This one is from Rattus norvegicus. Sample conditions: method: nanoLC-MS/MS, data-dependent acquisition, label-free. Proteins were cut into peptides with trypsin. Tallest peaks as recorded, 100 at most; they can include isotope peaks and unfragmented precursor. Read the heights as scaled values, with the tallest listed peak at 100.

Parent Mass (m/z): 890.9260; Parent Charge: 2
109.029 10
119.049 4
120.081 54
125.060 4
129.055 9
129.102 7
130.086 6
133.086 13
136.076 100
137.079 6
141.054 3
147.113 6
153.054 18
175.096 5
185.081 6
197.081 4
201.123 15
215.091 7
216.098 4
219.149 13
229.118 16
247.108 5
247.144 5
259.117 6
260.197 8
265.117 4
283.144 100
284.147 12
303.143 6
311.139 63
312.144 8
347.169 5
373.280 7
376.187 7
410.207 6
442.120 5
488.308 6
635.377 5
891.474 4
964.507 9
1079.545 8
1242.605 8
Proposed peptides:
* YFVEYDGGNTFN(deam)ILK | 98%
Monoisotopic mass: 1779.8356 Da
Precursor mass error: +1.1 ppm
Share of listed intensity explained: 80%
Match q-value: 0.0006
Observed mass: 1779.837 Da
Order not fixed by the main ion series: Y1-F2, G7-T10
Explained peaks:
  147.113 y1
  260.197 y2
  373.280 y3
  488.308 y4
  635.377 y5
  964.507 y9
  1079.545 y10
  1242.605 y11
  311.139 b2
  410.207 b3
  129.102 y1-H2O
  130.086 y1-NH3
  283.144 a2
  201.123 int. VE-CO
  216.098 int. NT
  219.149 int. FV-CO
  229.118 int. VE
  247.144 int. FV
  376.187 int. FVE
  120.081 F immonium
  136.076 Y immonium
  137.079 Y immonium 13C
  284.147 a2 13C
  312.144 b2 13C